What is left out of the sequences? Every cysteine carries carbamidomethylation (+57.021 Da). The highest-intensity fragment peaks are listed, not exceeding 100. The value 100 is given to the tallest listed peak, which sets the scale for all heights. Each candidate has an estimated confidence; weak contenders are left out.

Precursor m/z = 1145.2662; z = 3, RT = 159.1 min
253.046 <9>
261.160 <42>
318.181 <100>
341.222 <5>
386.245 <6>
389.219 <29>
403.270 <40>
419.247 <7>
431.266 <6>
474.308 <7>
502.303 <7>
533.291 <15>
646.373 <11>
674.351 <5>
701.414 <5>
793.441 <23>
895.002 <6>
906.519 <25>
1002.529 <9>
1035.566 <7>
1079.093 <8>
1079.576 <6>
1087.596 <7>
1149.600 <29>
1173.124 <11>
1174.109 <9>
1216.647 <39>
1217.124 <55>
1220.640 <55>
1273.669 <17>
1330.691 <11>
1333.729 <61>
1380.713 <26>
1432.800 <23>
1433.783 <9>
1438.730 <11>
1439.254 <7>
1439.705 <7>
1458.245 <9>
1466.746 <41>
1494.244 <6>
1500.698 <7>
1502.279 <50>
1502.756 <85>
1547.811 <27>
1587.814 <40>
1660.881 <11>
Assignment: LFGIAGDTNISGDQQQKLDVLANELFINMLR, very high, 99%
Mods: none
Chemical formula: C151H245N41O48S
Monoisotopic mass: 3432.7711 Da
Precursor error: +1.6 ppm
Cleavages seen: 20 of 30
Precursor neutral mass: 3432.777 Da
Residues the ladder does not order: L1-F2, G6-D7, T8-I10, G12-Q16, M29-R31
Fragment ions:
mz,ion
419.247,y3
533.291,y4
646.373,y5
793.441,y6
906.519,y7
1035.566,y8
1149.600,y9
1220.640,y10
1333.729,y11
1432.800,y12
1547.811,y13
1660.881,y14
895.002,y15^2
1173.124,y20^2
1216.647,y21^2
1380.713,y24^2
1466.746,y26^2
1502.279,y27^2
261.160,b2
318.181,b3
431.266,b4
502.303,b5
674.351,b7
1002.529,b10
1458.245,y26-NH3^2
1500.698,b15-NH3
403.270,a4
474.308,a5
389.219,int FGIA

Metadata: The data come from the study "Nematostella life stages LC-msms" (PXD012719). The biological material was derived from Nematostella vectensis. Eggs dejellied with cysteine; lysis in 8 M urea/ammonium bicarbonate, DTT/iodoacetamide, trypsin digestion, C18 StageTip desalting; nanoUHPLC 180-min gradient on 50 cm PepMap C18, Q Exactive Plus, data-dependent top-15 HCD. Cleavage enzyme: trypsin. Fragmentation = HCD.